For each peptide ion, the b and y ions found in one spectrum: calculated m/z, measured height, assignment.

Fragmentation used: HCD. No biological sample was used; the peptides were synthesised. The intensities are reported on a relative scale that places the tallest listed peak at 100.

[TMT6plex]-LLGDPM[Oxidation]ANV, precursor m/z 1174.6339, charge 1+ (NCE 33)
```
343.25 : 15 = b1+
456.34 : 13 = b2+
513.36 : 6 = b3+
547.25 : 5 = y5+
628.39 : 100 = b4+
725.44 : 2 = b5+
872.47 : 2 = b6+
943.51 : 1 = b7+
1057.55 : 2 = b8+
```

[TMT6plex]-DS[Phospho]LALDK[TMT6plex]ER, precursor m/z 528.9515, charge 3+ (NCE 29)
```
175.12 : 40 = y1+
331.21 : 100 = y3++
345.20 : 24 = b1+
388.73 : 21 = y4++
445.27 : 27 = y5++
480.79 : 27 = y6++
512.20 : 16 = b2+
537.33 : 80 = y7++
620.83 : 17 = y8++
625.28 : 4 = b3+
696.32 : 15 = b4+
705.87 : 33 = b8++
809.40 : 5 = b5+
924.43 : 14 = b6+
```

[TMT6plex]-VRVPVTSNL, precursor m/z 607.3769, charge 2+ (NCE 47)
```
132.10 : 27 = y1+
246.14 : 27 = y2+
329.24 : 64 = b1+
333.18 : 5 = y3+
341.23 : 73 = b4++
390.77 : 32 = b5++
441.29 : 36 = b6++
484.81 : 32 = b7++
485.34 : 100 = b2+
541.83 : 18 = b8++
584.41 : 18 = b3+
630.35 : 9 = y6+
681.46 : 14 = b4+
780.53 : 23 = b5+
968.61 : 9 = b7+
1082.65 : 5 = b8+
```

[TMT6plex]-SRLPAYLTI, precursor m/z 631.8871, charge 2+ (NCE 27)
```
132.10 : 3 = y1+
233.15 : 34 = y2+
346.23 : 3 = y3+
377.74 : 4 = b5++
459.27 : 13 = b6++
515.82 : 60 = b7++
566.34 : 100 = b8++
586.39 : 5 = b3+
677.39 : 3 = y6+
754.48 : 3 = b5+
917.54 : 8 = b6+
1030.62 : 20 = b7+
1131.67 : 3 = b8+
```

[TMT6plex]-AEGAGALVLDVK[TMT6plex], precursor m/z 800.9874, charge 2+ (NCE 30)
```
301.21 : 48 = b1+
376.28 : 30 = y1+
430.25 : 26 = b2+
475.34 : 100 = y2+
487.27 : 8 = b3+
558.31 : 19 = b4+
590.37 : 18 = y3+
615.33 : 11 = b5+
686.37 : 20 = b6+
703.46 : 17 = y4+
799.45 : 26 = b7+
898.52 : 20 = b8+
915.61 : 5 = y6+
1011.60 : 7 = b9+
1043.67 : 8 = y8+
1126.63 : 41 = b10+
1171.72 : 17 = y10+
1300.77 : 13 = y11+
```

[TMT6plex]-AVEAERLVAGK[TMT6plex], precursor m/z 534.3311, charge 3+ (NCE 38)
```
301.21 : 24 = b1+
302.21 : 4 = y4++
376.28 : 15 = y1+
400.28 : 21 = b2+
433.30 : 57 = y2+
436.80 : 36 = y6++
443.25 : 49 = b6++
499.80 : 6 = b7++
501.32 : 7 = y7++
504.33 : 100 = y3+
529.32 : 55 = b3+
536.84 : 54 = y8++
549.33 : 7 = b8++
584.85 : 4 = b9++
600.36 : 34 = b4+
601.36 : 19 = y9++
603.40 : 43 = y4+
613.36 : 4 = b10++
650.89 : 17 = y10++
716.49 : 31 = y5+
729.40 : 23 = b5+
```

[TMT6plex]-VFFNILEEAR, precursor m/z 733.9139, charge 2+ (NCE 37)
```
175.12 : 61 = y1+
246.16 : 99 = y2+
329.24 : 81 = b1+
375.20 : 36 = y3+
476.31 : 45 = b2+
504.24 : 8 = y4+
617.33 : 14 = y5+
623.38 : 24 = b3+
730.41 : 11 = y6+
737.42 : 98 = b4+
844.45 : 24 = y7+
850.50 : 75 = b5+
963.59 : 31 = b6+
991.52 : 33 = y8+
1092.63 : 30 = b7+
1138.59 : 100 = y9+
1221.67 : 25 = b8+
1292.71 : 13 = b9+
```

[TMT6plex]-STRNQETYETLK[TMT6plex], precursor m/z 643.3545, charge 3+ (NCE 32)
```
287.68 : 19 = b3++
317.20 : 6 = b1+
344.70 : 23 = b4++
376.28 : 80 = y1+
408.73 : 10 = b5++
473.25 : 62 = b6++
489.36 : 49 = y2+
523.78 : 43 = b7++
574.35 : 4 = b3+
590.41 : 100 = y3+
605.31 : 38 = b8++
669.83 : 99 = b9++
719.45 : 46 = y4+
720.35 : 33 = b10++
755.91 : 3 = y10++
776.89 : 17 = b11++
806.43 : 7 = y11++
882.51 : 25 = y5+
945.50 : 4 = b6+
983.56 : 22 = y6+
```

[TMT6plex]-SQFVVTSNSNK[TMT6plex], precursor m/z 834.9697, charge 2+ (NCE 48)
```
317.20 : 66 = b1+
376.28 : 23 = y1+
445.26 : 100 = b2+
490.32 : 11 = y2+
577.35 : 10 = y3+
592.33 : 80 = b3+
691.39 : 44 = y4+
778.43 : 6 = y5+
790.47 : 11 = b5+
879.47 : 6 = y6+
891.51 : 3 = b6+
978.54 : 3 = y7+
```

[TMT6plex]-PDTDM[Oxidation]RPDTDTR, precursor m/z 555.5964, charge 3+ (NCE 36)
```
175.12 : 6 = y1+
276.17 : 100 = y2+
352.66 : 3 = y6++
430.71 : 1 = y7++
442.25 : 12 = b2+
481.23 : 2 = b6++
492.24 : 7 = y4+
504.23 : 14 = y8++
543.30 : 2 = b3+
587.27 : 2 = b8++
607.27 : 1 = y5+
612.27 : 1 = y10++
658.32 : 58 = b4+
695.31 : 18 = b10++
704.32 : 13 = y6+
```

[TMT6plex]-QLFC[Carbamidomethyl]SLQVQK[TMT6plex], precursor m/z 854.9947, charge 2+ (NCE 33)
```
358.23 : 100 = b1+
376.28 : 56 = y1+
471.31 : 67 = b2+
504.33 : 67 = y2+
603.40 : 33 = y3+
618.38 : 44 = b3+
731.46 : 33 = y4+
778.41 : 22 = b4+
844.55 : 11 = y5+
865.44 : 22 = b5+
931.58 : 22 = y6+
978.53 : 22 = b6+
1091.61 : 22 = y7+
1106.59 : 22 = b7+
1205.66 : 11 = b8+
1238.68 : 22 = y8+
1351.76 : 11 = y9+
```

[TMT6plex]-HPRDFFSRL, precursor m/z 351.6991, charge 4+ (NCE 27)
```
132.10 : 1 = y1+
184.12 : 33 = b1++
207.47 : 2 = b3+++
245.81 : 34 = b4+++
288.20 : 5 = y2+
294.83 : 4 = b5+++
310.70 : 3 = b3++
335.19 : 2 = y5++
346.52 : 5 = y8+++
367.23 : 15 = b1+
368.21 : 100 = b4++
375.24 : 76 = y3+
424.90 : 2 = b8+++
441.74 : 41 = b5++
470.75 : 3 = y7++
515.28 : 3 = b6++
519.28 : 59 = y8++
522.30 : 14 = y4+
669.37 : 4 = y5+
784.40 : 2 = y6+
```

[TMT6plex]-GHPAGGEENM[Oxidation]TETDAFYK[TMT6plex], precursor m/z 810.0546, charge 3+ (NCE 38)
```
261.16 : 3 = b3++
287.19 : 14 = b1+
296.67 : 5 = b4++
325.18 : 5 = b5++
353.70 : 9 = b6++
376.28 : 62 = y1+
418.22 : 26 = b7++
424.25 : 100 = b2+
482.74 : 31 = b8++
521.30 : 5 = b3+
539.34 : 78 = y2+
539.76 : 57 = b9++
592.34 : 28 = b4+
613.28 : 19 = b10++
649.36 : 9 = b5+
663.80 : 5 = b11++
686.41 : 45 = y3+
706.38 : 8 = b6+
757.44 : 50 = y4+
835.43 : 17 = b7+
872.47 : 29 = y5+
964.47 : 12 = b8+
973.52 : 30 = y6+
1078.51 : 14 = b9+
1102.56 : 14 = y7+
1203.61 : 8 = y8+
```